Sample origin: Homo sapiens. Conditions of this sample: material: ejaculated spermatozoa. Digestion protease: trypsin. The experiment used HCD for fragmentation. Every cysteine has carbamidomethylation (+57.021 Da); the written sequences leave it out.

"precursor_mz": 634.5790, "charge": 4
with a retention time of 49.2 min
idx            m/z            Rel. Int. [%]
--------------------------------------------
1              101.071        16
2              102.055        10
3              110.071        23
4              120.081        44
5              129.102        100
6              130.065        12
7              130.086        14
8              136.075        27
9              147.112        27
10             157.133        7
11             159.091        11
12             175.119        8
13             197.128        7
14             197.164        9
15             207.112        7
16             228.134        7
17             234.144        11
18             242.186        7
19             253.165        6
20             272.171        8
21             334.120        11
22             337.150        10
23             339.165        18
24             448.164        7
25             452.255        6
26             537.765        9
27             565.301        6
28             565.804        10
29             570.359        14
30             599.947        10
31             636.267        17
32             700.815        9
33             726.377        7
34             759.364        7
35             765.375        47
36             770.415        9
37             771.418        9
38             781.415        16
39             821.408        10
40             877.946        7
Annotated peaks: 147.112 is y1 +K; 234.144 is y2 +S; 781.415 is y7; 765.375 is y21^3+; 242.186 is b2 +KL; 821.408 is b15^2+; 877.946 is b16^2+ +I; 129.102 is y1-18; 130.086 is y1-17; 102.055 is imm E; 120.081 is imm F
Top hit: KLPSDTEKEDRSPSAIFSAELSK (prob. 0.60)